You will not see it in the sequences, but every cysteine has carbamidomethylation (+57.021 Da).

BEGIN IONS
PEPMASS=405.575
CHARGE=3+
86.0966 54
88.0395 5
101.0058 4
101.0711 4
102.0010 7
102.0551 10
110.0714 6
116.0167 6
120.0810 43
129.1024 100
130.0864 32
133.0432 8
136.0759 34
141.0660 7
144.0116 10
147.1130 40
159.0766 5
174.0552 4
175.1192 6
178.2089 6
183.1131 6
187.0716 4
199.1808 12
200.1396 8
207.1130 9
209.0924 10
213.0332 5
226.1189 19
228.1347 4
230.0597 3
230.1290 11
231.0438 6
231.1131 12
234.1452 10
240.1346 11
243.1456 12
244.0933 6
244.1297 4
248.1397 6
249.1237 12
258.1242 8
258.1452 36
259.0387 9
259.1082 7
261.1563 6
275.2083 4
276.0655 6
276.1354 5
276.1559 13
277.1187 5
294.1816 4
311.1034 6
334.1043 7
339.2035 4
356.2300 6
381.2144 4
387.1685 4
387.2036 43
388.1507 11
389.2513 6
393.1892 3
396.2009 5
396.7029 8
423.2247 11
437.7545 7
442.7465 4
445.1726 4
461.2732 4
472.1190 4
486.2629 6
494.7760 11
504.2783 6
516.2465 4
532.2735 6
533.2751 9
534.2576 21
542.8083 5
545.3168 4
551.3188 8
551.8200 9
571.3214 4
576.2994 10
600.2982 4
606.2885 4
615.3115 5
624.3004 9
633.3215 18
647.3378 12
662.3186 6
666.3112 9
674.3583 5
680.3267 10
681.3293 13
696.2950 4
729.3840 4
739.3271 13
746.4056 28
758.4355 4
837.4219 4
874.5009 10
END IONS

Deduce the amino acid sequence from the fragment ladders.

Precursor m/z 405.575, charge 3+, neutral mass 1213.703 Da.

y fragments, read from the C-terminus, starting with one water and one proton (19.018):
y1 147.1130: +128.0952 = K
y2 275.2083: +128.0953 = K
y3 389.2513: +114.0430 = N
y4 504.2783: +115.0270 = possibly D
y5 633.3215: +129.0432 = E
y6 746.4056: +113.0841 = L/I
y7 874.5009: +128.0953 = K
MH+ minus the last y ion: 340.21 = an unread stretch

What the steps support is [gap 340.21]KLE[gap 115.0270]NKK; they leave the rest open. Leu and Ile weigh the same, so both are written L.

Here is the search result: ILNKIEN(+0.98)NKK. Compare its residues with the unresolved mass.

- ILN: calculated 340.211, observed 340.21
- N(+0.98): calculated 115.027, observed 115.0270
Its calculated mass is 1213.703 Da, and the precursor gives 1213.703.

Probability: 90%
Alternative assignments: ILNKIENN(+0.98)KK - 10%
Marked peaks (best match): y1-H2O 129.1024 | imm L/I 86.0966 | y1 147.1130 | y1-NH3 130.0864 | y6 746.4056 | y5 633.3215 | a2 199.1808 | y8^2 494.7760 | imm E 102.0551 | y7 874.5009 | y9^2+i 551.8200 | y9^2 551.3188 | y7^2 437.7545 | y3 389.2513 | y8-NH3^2 486.2629 | internal LNK 356.2300 | y4 504.2783 | y9-NH3^2 542.8083 | y5-H2O 615.3115 | y2 275.2083 | y4-NH3^2 244.1297 | y6-NH3 729.3840